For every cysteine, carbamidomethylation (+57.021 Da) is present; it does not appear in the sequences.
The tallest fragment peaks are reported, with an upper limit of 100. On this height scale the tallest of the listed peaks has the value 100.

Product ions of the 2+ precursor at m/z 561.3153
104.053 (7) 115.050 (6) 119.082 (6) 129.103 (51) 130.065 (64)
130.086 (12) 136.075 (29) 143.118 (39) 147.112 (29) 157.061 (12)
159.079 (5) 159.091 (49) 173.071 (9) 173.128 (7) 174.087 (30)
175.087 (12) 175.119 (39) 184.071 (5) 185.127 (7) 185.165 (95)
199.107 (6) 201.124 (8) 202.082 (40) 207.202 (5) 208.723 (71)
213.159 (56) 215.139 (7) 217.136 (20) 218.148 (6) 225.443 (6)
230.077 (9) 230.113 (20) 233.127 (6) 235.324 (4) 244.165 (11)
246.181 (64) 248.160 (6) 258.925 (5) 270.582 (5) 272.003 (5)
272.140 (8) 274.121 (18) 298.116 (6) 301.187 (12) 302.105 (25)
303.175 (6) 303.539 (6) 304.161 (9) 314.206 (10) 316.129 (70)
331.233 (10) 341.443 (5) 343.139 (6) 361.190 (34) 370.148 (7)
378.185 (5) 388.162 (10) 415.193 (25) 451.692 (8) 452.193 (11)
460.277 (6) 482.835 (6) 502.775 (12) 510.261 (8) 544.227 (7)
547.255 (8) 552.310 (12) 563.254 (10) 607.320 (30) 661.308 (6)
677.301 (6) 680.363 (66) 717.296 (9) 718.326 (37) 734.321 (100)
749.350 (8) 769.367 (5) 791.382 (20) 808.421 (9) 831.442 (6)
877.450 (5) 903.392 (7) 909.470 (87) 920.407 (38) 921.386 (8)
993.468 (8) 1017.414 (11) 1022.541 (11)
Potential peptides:
* VLTQGYEIAK, probability 0.99
Calculated monoisotopic mass: 1120.6128 Da | Precursor error: +2.9 ppm | Bonds covered: 8 of 9 | Source protein: S9 family serine peptidase (BSQ49_04755, A0A3Q8CLR4) | Order taken from the database: G5-Y6
Annotated peaks:
185.165  a2
909.470  y8
680.363  y6
213.159  b2
129.103  y1-H2O
136.075  imm. Y
147.112  y1
791.382  b7
130.086  y1-NH3
552.310  precursor-H2O^2
502.775  y9-H2O^2
1022.541  y9
314.206  b3
331.233  y3
808.421  y7
201.124  y2-NH3
218.148  y2
460.277  y4

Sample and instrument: Recorded for this sample: organism: Liquorilactobacillus hordei; strain: TMW 1.1822; material: whole culture cells; treatment: none (single culture); time: 10 hour; medium: water kefir medium. Enzymatic digestion was performed using trypsin. The measurements used Q Exactive HF as the mass spectrometer and HCD for fragmentation.